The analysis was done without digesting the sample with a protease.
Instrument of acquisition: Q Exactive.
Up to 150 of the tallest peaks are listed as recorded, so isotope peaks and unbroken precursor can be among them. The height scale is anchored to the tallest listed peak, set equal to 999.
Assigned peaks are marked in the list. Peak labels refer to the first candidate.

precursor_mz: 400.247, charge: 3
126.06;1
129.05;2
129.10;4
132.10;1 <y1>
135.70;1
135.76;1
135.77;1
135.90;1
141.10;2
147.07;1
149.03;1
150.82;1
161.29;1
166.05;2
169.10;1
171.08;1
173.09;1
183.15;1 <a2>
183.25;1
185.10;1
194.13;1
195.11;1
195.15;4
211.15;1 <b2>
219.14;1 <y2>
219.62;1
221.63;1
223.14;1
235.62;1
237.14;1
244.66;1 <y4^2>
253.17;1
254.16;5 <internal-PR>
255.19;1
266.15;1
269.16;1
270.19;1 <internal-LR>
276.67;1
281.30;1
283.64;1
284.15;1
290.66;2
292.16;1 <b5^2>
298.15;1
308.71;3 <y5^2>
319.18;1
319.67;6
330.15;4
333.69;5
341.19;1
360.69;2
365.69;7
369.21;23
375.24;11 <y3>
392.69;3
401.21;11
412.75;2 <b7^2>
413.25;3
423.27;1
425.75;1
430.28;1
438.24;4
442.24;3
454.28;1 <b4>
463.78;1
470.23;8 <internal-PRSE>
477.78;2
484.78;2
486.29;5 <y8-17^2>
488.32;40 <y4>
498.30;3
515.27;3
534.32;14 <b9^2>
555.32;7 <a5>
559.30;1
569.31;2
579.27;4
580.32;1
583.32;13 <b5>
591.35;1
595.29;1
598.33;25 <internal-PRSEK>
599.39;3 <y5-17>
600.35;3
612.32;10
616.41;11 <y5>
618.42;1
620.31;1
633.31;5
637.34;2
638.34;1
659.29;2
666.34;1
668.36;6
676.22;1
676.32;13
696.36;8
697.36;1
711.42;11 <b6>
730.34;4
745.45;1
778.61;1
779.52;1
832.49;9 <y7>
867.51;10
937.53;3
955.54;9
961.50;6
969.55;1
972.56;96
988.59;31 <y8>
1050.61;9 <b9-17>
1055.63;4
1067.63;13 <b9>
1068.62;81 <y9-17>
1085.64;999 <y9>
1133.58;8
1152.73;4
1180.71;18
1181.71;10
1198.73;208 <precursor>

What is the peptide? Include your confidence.
LPRSEKLRSL
Match confidence: 0.98